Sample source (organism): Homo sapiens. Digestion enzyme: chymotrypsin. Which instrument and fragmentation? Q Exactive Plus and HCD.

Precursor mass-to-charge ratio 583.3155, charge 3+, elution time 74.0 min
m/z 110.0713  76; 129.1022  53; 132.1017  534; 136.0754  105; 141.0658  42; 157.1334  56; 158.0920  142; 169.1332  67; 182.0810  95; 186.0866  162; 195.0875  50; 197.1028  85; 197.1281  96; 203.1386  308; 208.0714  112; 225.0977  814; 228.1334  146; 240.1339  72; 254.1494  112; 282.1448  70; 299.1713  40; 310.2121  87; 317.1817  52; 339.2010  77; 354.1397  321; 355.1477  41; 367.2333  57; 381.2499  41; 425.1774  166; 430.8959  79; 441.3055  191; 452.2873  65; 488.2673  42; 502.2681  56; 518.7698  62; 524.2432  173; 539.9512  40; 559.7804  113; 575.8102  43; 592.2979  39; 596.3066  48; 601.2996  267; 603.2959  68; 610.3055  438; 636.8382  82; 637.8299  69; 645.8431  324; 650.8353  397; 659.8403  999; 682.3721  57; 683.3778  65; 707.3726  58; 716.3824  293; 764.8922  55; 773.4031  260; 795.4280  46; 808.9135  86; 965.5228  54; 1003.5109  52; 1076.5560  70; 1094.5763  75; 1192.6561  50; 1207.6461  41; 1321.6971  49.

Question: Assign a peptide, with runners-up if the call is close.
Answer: SHEAVKTHIDTVINAL
How sure: almost certain

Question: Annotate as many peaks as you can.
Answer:
110.0713	imm(H)
132.1017	y1
158.0920	int(NA-CO)
186.0866	int(NA)
197.1028	a2
203.1386	y2
225.0977	b2
228.1334	int(IN)
299.1713	y3-H2O
317.1817	y3
354.1397	b3
425.1774	b4
502.2681	b9 2+
524.2432	b5
559.7804	b10 2+
601.2996	b11-H2O 2+
610.3055	b11 2+
650.8353	b12-H2O 2+
659.8403	b12 2+
707.3726	b13-H2O 2+
716.3824	b13 2+
764.8922	b14-NH3 2+
773.4031	b14 2+
808.9135	b15 2+